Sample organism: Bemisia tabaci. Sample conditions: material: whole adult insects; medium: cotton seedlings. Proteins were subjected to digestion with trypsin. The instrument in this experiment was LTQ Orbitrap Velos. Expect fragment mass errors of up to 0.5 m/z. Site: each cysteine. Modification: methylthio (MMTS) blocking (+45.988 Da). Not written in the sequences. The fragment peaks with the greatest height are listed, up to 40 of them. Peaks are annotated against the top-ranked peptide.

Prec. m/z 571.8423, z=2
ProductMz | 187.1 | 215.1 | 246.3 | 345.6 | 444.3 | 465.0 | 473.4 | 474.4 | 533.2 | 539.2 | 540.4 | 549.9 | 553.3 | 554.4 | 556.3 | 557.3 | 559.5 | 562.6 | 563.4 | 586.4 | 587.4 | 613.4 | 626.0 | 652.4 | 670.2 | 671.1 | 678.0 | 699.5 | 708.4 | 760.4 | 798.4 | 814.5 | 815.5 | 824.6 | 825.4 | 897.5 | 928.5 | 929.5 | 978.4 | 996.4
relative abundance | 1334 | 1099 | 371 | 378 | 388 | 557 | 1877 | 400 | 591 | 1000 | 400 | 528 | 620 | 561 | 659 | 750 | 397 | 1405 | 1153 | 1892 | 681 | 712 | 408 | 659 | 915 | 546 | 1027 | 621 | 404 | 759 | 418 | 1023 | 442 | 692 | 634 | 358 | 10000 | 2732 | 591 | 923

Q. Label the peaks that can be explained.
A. [(246.3, "y2"), (473.4, "y4"), (586.4, "y5"), (699.5, "y6"), (814.5, "y7"), (928.5, "y8"), (465.0, "y8(2+)"), (215.1, "b2"), (444.3, "b4"), (557.3, "b5"), (670.2, "b6"), (798.4, "b7"), (897.5, "b8"), (996.4, "b9"), (539.2, "b5-H2O"), (652.4, "b6-H2O"), (187.1, "a2"), (562.6, "precursor-H2O(2+)"), (474.4, "y4 iso1"), (587.4, "y5 iso1"), (815.5, "y7 iso1"), (929.5, "y8 iso1")]

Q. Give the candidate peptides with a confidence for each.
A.
1. TINDLIQVVK 0.99

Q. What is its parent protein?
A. EGF-like domain-containing protein (BEMITA_LOCUS10973, A0A9P0AIG1), residues 165 to 174.